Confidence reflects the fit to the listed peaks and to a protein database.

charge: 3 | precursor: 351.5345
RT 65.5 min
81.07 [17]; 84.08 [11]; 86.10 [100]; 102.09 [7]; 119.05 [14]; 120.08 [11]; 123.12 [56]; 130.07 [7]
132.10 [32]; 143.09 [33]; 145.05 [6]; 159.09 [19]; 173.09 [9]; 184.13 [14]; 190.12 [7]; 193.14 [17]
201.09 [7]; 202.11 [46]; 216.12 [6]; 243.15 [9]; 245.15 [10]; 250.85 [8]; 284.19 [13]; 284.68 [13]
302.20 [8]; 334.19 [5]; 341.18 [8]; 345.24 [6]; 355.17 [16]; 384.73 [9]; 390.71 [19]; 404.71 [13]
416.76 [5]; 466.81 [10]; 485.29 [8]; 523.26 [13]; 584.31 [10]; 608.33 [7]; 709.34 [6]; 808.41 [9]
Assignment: AEKGHWVIL
Conf.: 99%
Modified residues: none
Formula: C50H77N13O12
Explained intensity: 37%
Bonds covered: 5 of 8
Source protein: Dynein axonemal heavy chain 17 (DNAH17, Q9UFH2)
Protein positions: 3926-3934
Species: Homo sapiens
Measured neutral mass: 1051.582 Da
Assigned peaks:
m/z 84.08: Imm-K-NH3
m/z 86.10: Imm-L/I
m/z 132.10: y1
m/z 159.09: Imm-W
m/z 173.09: a2
m/z 201.09: b2
m/z 355.17: b6²⁺
m/z 404.71: b7²⁺
m/z 523.26: b5
m/z 709.34: b6
m/z 808.41: b7

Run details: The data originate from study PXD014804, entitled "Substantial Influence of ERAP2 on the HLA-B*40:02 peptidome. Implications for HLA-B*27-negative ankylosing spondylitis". Sampled organism(s): Homo sapiens. The sample: strain: HMy2.C1R transfected with HLA-B*40:02; material: B lymphoblastoid cells; extract: HLA class I-bound peptides (W6/32 immunoaffinity, acid elution). Enzyme field: none; sample not digested. Fragmentation was carried out by HCD, with Q Exactive as the instrument.